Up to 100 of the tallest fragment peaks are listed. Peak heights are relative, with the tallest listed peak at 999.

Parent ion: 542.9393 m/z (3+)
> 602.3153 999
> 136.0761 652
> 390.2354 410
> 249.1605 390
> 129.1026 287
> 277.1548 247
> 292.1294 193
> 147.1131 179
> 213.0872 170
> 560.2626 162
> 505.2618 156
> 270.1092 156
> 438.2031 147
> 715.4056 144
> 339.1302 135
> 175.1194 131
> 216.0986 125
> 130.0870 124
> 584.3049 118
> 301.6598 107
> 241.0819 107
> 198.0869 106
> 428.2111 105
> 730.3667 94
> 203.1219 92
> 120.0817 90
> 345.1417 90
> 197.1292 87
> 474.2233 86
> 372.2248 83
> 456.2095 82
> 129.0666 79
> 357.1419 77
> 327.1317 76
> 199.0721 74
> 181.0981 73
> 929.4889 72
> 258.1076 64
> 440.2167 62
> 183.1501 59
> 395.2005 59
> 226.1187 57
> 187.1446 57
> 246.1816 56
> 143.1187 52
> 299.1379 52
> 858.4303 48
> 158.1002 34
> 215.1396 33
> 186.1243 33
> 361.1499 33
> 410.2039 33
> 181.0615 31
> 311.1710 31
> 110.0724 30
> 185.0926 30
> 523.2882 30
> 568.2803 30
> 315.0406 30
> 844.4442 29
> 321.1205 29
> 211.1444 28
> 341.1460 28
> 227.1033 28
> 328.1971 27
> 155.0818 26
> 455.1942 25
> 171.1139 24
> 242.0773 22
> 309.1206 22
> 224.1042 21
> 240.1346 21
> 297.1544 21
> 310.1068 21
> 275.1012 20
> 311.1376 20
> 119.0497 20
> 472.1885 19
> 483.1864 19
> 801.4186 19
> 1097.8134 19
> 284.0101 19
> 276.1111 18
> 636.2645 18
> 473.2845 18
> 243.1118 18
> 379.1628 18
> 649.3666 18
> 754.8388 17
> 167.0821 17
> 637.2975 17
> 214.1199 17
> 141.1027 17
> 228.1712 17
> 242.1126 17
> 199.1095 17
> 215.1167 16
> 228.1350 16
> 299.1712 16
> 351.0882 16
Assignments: [(129.1026, "y1-H2O"), (130.0870, "y1-NH3"), (136.0761, "Imm-Y"), (147.1131, "y1"), (183.1501, "internal-LP-CO"), (185.0926, "internal-PN[Deamidated]-CO"), (198.0869, "internal-QS-H2O"), (211.1444, "internal-LP"), (213.0872, "internal-PN[Deamidated]"), (216.0986, "internal-QS"), (228.1712, "y2-H2O"), (246.1816, "y2"), (249.1605, "a2"), (258.1076, "internal-QE"), (270.1092, "internal-PN[Deamidated]G"), (277.1548, "b2"), (292.1294, "internal-YQ"), (299.1379, "internal-YY-CO"), (301.6598, "y6++"), (327.1317, "internal-YY"), (345.1417, "internal-SQE"), (357.1419, "internal-PN[Deamidated]GS"), (361.1499, "internal-YQS-H2O"), (372.2248, "y4-H2O"), (379.1628, "internal-YQS"), (390.2354, "y4"), (440.2167, "b3"), (455.1942, "internal-YYQ"), (456.2095, "internal-PN[Deamidated]GSV"), (505.2618, "y5"), (568.2803, "b4"), (584.3049, "y6-H2O"), (602.3153, "y6"), (637.2975, "b5-H2O"), (715.4056, "y7"), (844.4442, "y8")]
Leading candidate: LYYQSQELPN[Deamidated]GSVK
Probability: 99%
Mods: deamidation on N10; Molecular formula: C73H111N17O25; Calculated mass: 1625.7937 Da; Precursor mass error: +1.5 ppm; Residues the ladder does not order: L1-Y2, S5-Q6, G11-S12

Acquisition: Sample species: Homo sapiens. Fragmentation method: HCD.